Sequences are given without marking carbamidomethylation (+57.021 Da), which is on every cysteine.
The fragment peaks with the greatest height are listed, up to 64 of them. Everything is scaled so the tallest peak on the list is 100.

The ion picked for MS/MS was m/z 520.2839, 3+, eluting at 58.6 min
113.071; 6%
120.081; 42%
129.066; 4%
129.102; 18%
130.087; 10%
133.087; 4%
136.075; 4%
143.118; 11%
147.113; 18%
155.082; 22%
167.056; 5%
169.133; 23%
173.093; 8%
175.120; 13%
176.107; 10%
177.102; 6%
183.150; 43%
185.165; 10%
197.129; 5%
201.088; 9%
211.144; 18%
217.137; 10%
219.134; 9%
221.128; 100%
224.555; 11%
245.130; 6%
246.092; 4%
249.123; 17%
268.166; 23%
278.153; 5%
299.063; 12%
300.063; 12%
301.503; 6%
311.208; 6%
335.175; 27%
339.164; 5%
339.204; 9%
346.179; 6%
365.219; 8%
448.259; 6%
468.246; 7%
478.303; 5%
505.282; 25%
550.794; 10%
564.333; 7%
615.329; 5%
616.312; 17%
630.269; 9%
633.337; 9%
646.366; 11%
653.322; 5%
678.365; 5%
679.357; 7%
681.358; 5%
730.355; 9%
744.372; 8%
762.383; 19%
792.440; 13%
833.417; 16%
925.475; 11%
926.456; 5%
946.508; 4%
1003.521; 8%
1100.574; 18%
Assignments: 147.113: y(1) +K, 278.153: y(2) +M, 335.175: y(3) +G, 448.259: y(4) +I, 505.282: y(5) +G, 633.337: y(6) +Q, 762.383: y(7) +E, 833.417: y(8) +A, 946.508: y(9) +L, 1003.521: y(10) +G, 1100.574: y(11) +P, 550.794: y(11)++, 249.123: b(2) +TF, 346.179: b(3) +P, 129.102: y(1)-H2O, 130.087: y(1)-NH3, 616.312: y(6)-NH3, 744.372: y(7)-H2O, 221.128: a(2), 155.082: PG internal, 173.093: AE-CO internal, 183.150: PI-CO internal, 201.088: AE internal, 211.144: PI internal, 245.130: FP internal, 268.166: IPG internal, 339.204: PGLA internal, 365.219: PIPG internal, 468.246: PGLAE internal, 478.303: PIPGL internal, 120.081: immonium F
Candidate: TFPIPGLAEQGIGMK (confidence 0.99)
PTMs: none | Calculated mass: 1557.8225 Da | Error: +4.7 ppm | Intensity explained: 67% | Bond coverage: 13 of 14 | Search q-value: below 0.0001 | Protein: NAD(P)/FAD-dependent oxidoreductase (OGH68_14210, A0ABY6I8F8) | Residues: 119-133 | Taxon: Streptomyces peucetius | Residues the ladder does not order: T1-F2

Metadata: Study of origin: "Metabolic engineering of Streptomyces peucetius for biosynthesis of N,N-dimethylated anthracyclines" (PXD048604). Sample species: Streptomyces peucetius subsp. caesius. The protein sample was treated with trypsin for digestion. Peptides were fragmented with HCD and the spectra were recorded on Q Exactive HF.